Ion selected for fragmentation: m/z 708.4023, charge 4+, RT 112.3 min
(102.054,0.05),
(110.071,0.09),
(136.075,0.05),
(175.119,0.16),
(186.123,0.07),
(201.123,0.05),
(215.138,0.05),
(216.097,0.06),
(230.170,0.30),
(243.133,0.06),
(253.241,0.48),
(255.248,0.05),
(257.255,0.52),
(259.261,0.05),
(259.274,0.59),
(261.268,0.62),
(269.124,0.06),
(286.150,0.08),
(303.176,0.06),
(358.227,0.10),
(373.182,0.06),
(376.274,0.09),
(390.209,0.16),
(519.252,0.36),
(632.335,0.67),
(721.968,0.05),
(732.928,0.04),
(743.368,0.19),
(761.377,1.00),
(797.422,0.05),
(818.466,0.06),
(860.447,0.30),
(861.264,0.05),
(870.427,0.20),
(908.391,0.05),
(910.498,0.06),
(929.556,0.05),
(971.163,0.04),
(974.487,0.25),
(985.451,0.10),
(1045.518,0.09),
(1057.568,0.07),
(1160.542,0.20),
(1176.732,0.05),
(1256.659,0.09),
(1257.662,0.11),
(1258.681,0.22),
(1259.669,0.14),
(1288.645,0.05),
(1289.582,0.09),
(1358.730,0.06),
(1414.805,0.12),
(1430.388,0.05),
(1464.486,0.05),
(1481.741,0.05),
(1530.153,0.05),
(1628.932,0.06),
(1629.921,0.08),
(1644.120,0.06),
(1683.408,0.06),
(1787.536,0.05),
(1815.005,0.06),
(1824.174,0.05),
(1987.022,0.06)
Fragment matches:
175.12 → y1
303.18 → y2
390.21 → y3
519.25 → y4
632.34 → y5
761.38 → y6
860.45 → y7
974.49 → y8
1045.52 → y9
1160.54 → y10
1289.58 → y11
721.97 → b6 2+
286.15 → y2-NH3
373.18 → y3-NH3
743.37 → y6-H2O
102.05 → E immonium
230.17 → cleaved tag
Possible peptides:
1. [TMT6plex]-K[TMT6plex]K[TMT6plex]LQQEVEDANVELESQR [confident]
Protein's organism: Mytilus galloprovincialis; Precursor neutral mass: 2829.580 Da; Order not shown by the fragments: K1-E6

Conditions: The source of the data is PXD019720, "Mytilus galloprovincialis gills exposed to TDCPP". The sample comes from Mytilus galloprovincialis. Sample conditions: run type: fraction series; material: gills; mixed conditions: control, solvent control (acetone) and TDCPP 10 µg/L at 7 and 28 days; extract: high pH reversed-phase peptide fraction; fraction: fraction 4. Protease used: trypsin. Data acquired on LTQ Orbitrap Elite.